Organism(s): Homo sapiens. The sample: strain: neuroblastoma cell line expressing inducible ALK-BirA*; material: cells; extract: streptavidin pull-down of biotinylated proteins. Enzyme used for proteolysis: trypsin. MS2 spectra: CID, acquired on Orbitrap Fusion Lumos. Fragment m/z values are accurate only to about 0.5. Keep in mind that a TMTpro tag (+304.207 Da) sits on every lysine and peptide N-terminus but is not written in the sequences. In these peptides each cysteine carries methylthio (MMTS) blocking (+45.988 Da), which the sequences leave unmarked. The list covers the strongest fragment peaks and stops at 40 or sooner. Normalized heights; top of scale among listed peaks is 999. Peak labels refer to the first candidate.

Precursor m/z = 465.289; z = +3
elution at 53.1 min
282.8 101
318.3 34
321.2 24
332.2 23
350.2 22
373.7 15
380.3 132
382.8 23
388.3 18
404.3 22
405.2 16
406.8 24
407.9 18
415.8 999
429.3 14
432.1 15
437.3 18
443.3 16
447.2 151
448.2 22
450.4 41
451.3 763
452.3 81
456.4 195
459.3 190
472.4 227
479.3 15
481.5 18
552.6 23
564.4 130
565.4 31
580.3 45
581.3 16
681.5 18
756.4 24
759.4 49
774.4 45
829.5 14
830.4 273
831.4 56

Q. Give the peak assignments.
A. y1+ (451.3) | y2+ (564.4) | y2++ (282.8) | y3++ (318.3) | y4++ (382.8) | y5++ (447.2) | b1+ (404.3) | b4+ (759.4) | b4++ (380.3) | b5+ (830.4) | b5++ (415.8) | b6++ (472.4) | b5-H2O++ (406.8) | precursor-H2O+++ (459.3) | y1+ isotope (452.3) | y2+ isotope (565.4) | b5+ isotope (831.4)

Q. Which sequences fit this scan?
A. VPEEALK
Probability: 99%

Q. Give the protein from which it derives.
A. Centrosomal protein of 170 kDa (CEP170, Q5SW79), residues 105 to 111 (not unique: other genes encoding it, 1).

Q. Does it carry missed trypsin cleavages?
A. No missed sites.

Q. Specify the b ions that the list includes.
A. b1, b4, b5 and b6.